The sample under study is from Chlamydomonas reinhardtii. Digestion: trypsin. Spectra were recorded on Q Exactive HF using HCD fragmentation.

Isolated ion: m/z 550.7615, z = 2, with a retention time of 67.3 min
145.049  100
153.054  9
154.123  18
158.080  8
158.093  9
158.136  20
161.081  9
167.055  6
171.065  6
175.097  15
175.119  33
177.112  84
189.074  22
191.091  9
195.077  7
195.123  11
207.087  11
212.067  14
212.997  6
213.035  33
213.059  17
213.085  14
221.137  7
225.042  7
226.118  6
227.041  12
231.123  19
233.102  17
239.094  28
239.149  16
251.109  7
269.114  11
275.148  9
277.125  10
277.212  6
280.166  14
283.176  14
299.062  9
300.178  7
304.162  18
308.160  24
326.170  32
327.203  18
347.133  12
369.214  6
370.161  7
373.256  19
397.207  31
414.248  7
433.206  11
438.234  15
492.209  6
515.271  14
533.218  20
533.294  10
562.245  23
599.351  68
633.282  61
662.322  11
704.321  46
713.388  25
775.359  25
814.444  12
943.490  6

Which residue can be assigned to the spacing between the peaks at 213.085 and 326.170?
Delta = 113.085; match: leucine or isoleucine (L/I) (residue mass 113.084).

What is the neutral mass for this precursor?
1099.508 Da, which is the difference m/z − 1.00728 multiplied by 2.

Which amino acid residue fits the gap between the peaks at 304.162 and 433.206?
The two peaks differ by 129.044; this matches glutamate (E), residue mass 129.043.

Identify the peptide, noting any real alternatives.
1. (pyro)-QTLAAAEEER 0.99

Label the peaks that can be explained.
158.093 y1-17, 175.119 y1, 195.077 b2-18, 213.085 b2, 304.162 y2, 308.160 b3-18, 326.170 b3, 327.203 int LAAA, 369.214 a4, 397.207 b4, 433.206 y3, 562.245 y4, 633.282 y5, 704.321 y6, 775.359 y7